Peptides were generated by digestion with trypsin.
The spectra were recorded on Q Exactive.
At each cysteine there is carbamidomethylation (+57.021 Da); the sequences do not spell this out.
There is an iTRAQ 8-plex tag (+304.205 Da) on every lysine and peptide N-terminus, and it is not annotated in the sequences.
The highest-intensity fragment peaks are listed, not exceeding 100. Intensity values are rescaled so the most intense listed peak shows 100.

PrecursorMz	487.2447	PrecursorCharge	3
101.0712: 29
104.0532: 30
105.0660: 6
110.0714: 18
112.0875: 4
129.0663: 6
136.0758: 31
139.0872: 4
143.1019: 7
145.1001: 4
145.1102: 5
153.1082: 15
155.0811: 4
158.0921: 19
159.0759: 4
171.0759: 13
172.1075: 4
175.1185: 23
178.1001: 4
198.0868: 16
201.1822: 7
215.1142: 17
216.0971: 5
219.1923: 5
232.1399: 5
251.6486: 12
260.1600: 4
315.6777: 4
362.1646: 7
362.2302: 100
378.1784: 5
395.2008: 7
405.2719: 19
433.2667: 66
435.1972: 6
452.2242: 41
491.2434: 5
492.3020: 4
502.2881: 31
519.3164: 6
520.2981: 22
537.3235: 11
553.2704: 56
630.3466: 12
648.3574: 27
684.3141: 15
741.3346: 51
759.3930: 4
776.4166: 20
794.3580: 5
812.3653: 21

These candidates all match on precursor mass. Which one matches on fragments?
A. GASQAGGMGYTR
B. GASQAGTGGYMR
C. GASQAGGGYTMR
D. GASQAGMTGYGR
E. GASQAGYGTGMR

Choice D, GASQAGMTGYGR. b and y ions matched: 9 for A, 9 for B, 9 for C, 13 for D and 9 for E.

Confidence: 99%
Explained peaks: 101.0712 is immonium Q, 104.0532 is immonium M, 112.0875 is immonium R-NH3, 129.0663 is internal-AG, 136.0758 is immonium Y, 158.0921 is y1-NH3, 159.0759 is internal-AS, 175.1185 is y1, 198.0868 is internal-SQ-H2O, 215.1142 is y2-NH3, 216.0971 is internal-SQ, 232.1399 is y2, 362.1646 is y7-H2O 2+, 362.2302 is b1, 378.1784 is y3-NH3, 395.2008 is y3, 405.2719 is a2, 433.2667 is b2, 435.1972 is y4-NH3, 452.2242 is y4, 492.3020 is a3, 502.2881 is b3-H2O, 520.2981 is b3, 553.2704 is y5, 630.3466 is b4-H2O, 648.3574 is b4, 684.3141 is y6, 741.3346 is y7, 759.3930 is b6-NH3, 776.4166 is b6, 794.3580 is y8-H2O, 812.3653 is y8